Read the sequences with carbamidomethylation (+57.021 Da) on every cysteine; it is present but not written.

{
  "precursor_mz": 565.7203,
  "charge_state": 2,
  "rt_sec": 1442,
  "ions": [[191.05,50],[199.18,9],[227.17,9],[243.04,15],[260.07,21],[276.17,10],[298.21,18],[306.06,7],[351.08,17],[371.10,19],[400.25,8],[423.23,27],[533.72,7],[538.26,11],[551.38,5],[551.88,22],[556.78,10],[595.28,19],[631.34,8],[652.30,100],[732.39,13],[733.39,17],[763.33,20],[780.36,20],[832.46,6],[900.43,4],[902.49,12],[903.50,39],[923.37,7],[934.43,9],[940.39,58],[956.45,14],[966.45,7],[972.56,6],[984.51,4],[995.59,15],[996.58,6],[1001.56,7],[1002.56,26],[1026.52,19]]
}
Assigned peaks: b1 (191.05) | y2 (276.17) | b2 (351.08) | y3 (423.23) | precursor-CH4SO++ (533.72) | y4 (538.26) | y5 (595.28) | y6 (652.30) | y7-NH3 (763.33) | y7 (780.36) | y8-NH3 (923.37) | y8 (940.39)
Peptide call: (+43.01)-M(+15.99)CQGGDFTR (very strong)
Formula: C43H67N15O17S2; Error: -1.8 ppm; Share of listed intensity explained: 49%; Neutral mass: 1129.426 Da; Stretches of unproven order: T8-R9

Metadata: The sample was taken from Homo sapiens. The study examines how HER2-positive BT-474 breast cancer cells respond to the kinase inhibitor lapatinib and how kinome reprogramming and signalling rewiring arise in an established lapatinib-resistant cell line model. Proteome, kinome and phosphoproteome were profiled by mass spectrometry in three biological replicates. Experimental condition: strain: BT-474; material: cultured breast cancer cells; extract: full proteome, hydrophilic strong anion exchange fractionation; fraction: 6. Fragmentation was carried out by HCD.